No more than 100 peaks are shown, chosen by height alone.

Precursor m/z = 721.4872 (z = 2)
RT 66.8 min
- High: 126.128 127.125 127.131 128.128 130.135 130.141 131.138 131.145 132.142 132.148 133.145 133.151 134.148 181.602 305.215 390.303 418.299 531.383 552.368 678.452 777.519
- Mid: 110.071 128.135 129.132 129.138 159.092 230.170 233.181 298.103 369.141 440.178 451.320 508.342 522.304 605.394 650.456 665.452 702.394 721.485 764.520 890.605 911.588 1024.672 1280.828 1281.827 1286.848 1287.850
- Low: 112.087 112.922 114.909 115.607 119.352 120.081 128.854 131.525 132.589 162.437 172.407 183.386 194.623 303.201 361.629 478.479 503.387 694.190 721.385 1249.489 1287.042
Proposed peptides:
- [TMTpro]-LIFVLTK[TMTpro] (confidence 50%)
- [TMTpro]-ILFVITK[TMTpro] (confidence 50%)
The I/L forms fit the peaks equally well.
Marked peaks (best match):
- 451.320: y1
- 552.368: y2
- 665.452: y3
- 764.520: y4
- 911.588: y5
- 1024.672: y6
- 418.299: b1
- 531.383: b2
- 678.452: b3
- 777.519: b4
- 890.605: b5
- 390.303: a1
- 503.387: a2
- 650.456: a3
- 721.485: precursor++
- 120.081: imm(F)
- 305.215: intact tag
- 126.128: tag reporter
- 127.125: tag reporter
- 127.131: tag reporter
- 128.128: tag reporter
- 128.135: tag reporter
- 129.132: tag reporter
- 129.138: tag reporter
- 130.135: tag reporter
- 130.141: tag reporter
- 131.138: tag reporter
- 131.145: tag reporter
- 132.142: tag reporter
- 132.148: tag reporter
- 133.145: tag reporter
- 133.151: tag reporter
- 134.148: tag reporter

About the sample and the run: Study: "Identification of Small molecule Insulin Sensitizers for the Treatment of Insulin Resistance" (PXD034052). The material is from Mus musculus. Reduction, alkylation, SP3 cleanup, trypsin/Lys-C digestion, TMTpro-16plex labelling, pooling, basic pH reverse-phase fractionation (24 fractions, 12 analysed), stage-tip desalting, LC-MS/MS on Orbitrap Eclipse. Sample conditions: multiplex: pooled TMTpro-16plex channels of mixed experimental conditions. Peptides were produced with trypsin as the protease. Mass spectrometer: Orbitrap Eclipse. Fragmentation method: HCD.